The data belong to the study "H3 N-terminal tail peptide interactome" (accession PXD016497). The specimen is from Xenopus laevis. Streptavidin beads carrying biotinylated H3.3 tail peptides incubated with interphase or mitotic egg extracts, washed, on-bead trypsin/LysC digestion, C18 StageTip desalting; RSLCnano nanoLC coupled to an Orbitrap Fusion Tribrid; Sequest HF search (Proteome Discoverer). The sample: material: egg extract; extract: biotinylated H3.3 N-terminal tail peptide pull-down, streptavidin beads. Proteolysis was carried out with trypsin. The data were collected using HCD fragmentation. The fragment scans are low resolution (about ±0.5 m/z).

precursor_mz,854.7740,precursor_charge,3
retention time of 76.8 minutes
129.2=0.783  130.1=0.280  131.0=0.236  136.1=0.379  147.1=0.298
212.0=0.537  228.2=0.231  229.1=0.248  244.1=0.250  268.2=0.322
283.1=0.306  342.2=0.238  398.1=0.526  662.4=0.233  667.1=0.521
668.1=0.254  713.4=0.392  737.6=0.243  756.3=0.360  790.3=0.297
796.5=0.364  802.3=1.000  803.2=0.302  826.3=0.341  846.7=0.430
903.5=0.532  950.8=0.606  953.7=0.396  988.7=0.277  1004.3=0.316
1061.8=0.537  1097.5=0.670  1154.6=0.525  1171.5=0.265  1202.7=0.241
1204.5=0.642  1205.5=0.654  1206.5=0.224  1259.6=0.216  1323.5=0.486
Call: ASPNADTTILFVKGEDFPANDIVK
Match confidence: confident, 99%
Molecular formula: C115H180N28O38 | Calculated monoisotopic mass: 2561.3013 Da | Mass error: -0.5 ppm | Intensity explained: 44% | Cleavages seen: 12 of 23 | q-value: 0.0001
Peak assignments: 147.1: y(1), 228.2: y(2)-H2O or a(3), 229.1: y(2)-NH3, 342.2: y(3)-NH3 or a(4), 667.1: y(12) 2+, 756.3: y(7), 790.3: y(14) 2+, 802.3: y(22) 3+, 846.7: y(15) 2+, 903.5: y(8), 953.7: y(17) 2+, 1004.3: y(18) 2+, 1061.8: y(19) 2+, 1097.5: y(20) 2+, 1202.7: y(22) 2+, 1204.5: y(11)